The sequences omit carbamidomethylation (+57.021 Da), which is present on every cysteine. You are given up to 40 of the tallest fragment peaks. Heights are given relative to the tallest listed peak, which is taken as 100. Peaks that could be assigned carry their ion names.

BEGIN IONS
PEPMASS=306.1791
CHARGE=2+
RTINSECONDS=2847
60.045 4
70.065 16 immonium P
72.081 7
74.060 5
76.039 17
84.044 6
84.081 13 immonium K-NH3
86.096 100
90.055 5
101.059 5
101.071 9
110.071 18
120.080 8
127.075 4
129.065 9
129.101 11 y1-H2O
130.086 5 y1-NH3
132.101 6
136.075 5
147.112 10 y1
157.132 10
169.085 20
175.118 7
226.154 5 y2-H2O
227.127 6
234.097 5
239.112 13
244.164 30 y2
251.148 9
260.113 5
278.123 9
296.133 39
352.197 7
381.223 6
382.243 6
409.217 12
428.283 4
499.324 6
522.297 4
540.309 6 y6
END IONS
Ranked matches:
#1 AAGAPPK (0.90)
Chemical formula: C27H46N8O8
Calculated mass: 610.3439 Da
Matched intensity: 20%
Cleavages seen: 3 of 6
Protein match: Protein OS-9 (Os9, Q8K2C7)
Residues: 289-295
Measured neutral mass: 610.344 Da
Stretches of unproven order: A2-P5

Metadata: Source organism: Mus musculus. Protease for the digest: trypsin. Tandem mass spectra were obtained on Q Exactive by means of HCD fragmentation.